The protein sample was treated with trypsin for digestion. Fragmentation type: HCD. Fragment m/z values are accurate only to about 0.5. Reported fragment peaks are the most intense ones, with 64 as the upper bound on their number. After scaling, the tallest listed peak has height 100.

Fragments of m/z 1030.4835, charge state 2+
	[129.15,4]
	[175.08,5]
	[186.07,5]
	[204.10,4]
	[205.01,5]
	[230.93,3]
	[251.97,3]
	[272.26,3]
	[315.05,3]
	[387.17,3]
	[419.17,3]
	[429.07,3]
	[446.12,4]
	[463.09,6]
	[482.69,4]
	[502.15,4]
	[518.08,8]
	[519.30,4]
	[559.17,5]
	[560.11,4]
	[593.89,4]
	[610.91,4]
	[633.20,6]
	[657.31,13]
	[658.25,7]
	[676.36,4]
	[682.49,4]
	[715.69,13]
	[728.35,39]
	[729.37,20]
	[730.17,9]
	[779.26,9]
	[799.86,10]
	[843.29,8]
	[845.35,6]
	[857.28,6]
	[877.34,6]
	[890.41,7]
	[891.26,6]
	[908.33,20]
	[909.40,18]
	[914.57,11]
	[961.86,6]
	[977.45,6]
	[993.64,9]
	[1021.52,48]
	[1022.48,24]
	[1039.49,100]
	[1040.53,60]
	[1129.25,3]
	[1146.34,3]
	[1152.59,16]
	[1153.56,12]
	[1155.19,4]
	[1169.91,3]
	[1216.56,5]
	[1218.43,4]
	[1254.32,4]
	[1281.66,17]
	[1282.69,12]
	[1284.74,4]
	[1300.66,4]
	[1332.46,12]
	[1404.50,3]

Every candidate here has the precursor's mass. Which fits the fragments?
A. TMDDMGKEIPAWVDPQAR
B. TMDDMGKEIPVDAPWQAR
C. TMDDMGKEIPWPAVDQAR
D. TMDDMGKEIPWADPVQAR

The answer is B. b and y ion matches: 13 for A, 17 for B, 13 for C and 13 for D.

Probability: 99%
Peak assignments:
y1: 175.08
a2: 205.01
b4-NH3: 446.12
b4: 463.09
b6-H2O: 633.20
y5: 657.31
y5 iso1: 658.25
y6: 728.35
y6 iso1: 729.37
b7: 779.26
y14^2+: 799.86
y7: 843.29
b8-H2O: 890.41
b8: 908.33
y16^2+: 914.57
prec-H2O^2+: 1021.52
y9: 1039.49
y9 iso1: 1040.53
y10: 1152.59
y10 iso1: 1153.56
y11: 1281.66
y11 iso1: 1282.69
b12: 1332.46